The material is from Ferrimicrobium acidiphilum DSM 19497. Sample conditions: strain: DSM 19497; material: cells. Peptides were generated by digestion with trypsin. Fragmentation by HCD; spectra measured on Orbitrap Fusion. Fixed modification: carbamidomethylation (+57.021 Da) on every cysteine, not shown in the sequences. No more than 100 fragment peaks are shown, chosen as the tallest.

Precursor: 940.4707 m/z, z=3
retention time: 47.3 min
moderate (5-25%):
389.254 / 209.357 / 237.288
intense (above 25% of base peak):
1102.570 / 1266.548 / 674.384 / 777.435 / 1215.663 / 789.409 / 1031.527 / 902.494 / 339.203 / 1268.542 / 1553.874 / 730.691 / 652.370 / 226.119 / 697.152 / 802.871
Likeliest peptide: GSGISSDM(ox)ESTVVPQLLAEIDGVETLR
Probability correct: 90%
Runners-up: n/a
Formula: C118H199N31O46S | Calculated monoisotopic mass: 2818.3906 Da | Mass error: -0.1 ppm | Share of listed intensity explained: 81% | Backbone bonds with an ion: 8 of 26 | Residues the ladder does not order: G1-V13, P14-L16, G22-E24, T25-R27
Ions assigned:
* 226.119 = internal PQ
* 339.203 = internal PQL
* 389.254 = y_3+
* 652.370 = internal PQLLAE
* 674.384 = y_6+
* 777.435 = y_14++
* 789.409 = y_7+
* 902.494 = y_8+
* 1031.527 = y_9+
* 1102.570 = y_10+
* 1215.663 = y_11+
* 1266.548 = b_13+
* 1553.874 = y_14+